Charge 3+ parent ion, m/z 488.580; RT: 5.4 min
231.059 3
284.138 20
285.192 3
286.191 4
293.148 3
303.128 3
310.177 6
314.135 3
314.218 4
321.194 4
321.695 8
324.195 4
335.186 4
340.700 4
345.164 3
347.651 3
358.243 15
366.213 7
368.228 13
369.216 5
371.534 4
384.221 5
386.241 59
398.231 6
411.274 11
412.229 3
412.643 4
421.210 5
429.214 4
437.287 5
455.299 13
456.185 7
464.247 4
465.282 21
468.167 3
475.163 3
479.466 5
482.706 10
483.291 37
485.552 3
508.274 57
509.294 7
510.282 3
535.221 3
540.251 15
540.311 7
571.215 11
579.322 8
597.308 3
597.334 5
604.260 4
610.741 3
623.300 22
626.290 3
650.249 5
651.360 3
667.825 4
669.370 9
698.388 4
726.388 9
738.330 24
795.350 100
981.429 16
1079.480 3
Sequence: KGTVPWGDDPTYK
Confidence: 0.99
Mods: none
Calculated monoisotopic mass: 1462.7092 Da
Explained intensity: 72%
Backbone bonds with an ion: 7 of 12
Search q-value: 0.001
Precursor neutral mass: 1462.718 Da
Order not fixed by the main ion series: K1-V4, P10-T11, Y12-K13
Ion assignments:
231.059 3 int. DD
284.138 20 int. PW
285.192 3 unassigned
286.191 4 unassigned
293.148 3 y2-17
303.128 3 unassigned
310.177 6 y2
314.135 3 int. DPT
314.218 4 unassigned
321.194 4 unassigned
321.695 8 unassigned
324.195 4 unassigned
335.186 4 b6^2
340.700 4 unassigned
345.164 3 unassigned
347.651 3 unassigned
358.243 15 a4
366.213 7 unassigned
368.228 13 b4-18
369.216 5 b4-17
371.534 4 unassigned
384.221 5 unassigned
386.241 59 b4
398.231 6 unassigned
411.274 11 unassigned
412.229 3 unassigned
412.643 4 unassigned
421.210 5 b8^2
429.214 4 unassigned
437.287 5 unassigned
455.299 13 a5
456.185 7 int. PWGD
464.247 4 unassigned
465.282 21 b5-18
468.167 3 unassigned
475.163 3 unassigned
479.466 5 unassigned
482.706 10 y8-17^2
483.291 37 b5
485.552 3 unassigned
508.274 57 y4
509.294 7 unassigned
510.282 3 unassigned
535.221 3 unassigned
540.251 15 unassigned
540.311 7 unassigned
571.215 11 int. PWGDD
579.322 8 unassigned
597.308 3 unassigned
597.334 5 unassigned
604.260 4 unassigned
610.741 3 unassigned
623.300 22 y5
626.290 3 unassigned
650.249 5 unassigned
651.360 3 b6-18
667.825 4 unassigned
669.370 9 b6
698.388 4 unassigned
726.388 9 b7
738.330 24 y6
795.350 100 y7
981.429 16 y8
1079.480 3 unassigned

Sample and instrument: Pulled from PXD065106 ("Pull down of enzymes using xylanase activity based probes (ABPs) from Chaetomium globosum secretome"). The sample was prepared from Chaetomium globosum. Experimental condition: material: secretome; medium: Mandels medium with 10 g/L arabinoxylan; extract: streptavidin bead pull-down, tryptic digest. Protein digestion was performed with trypsin. The mass spectrometer was timsTOF HT.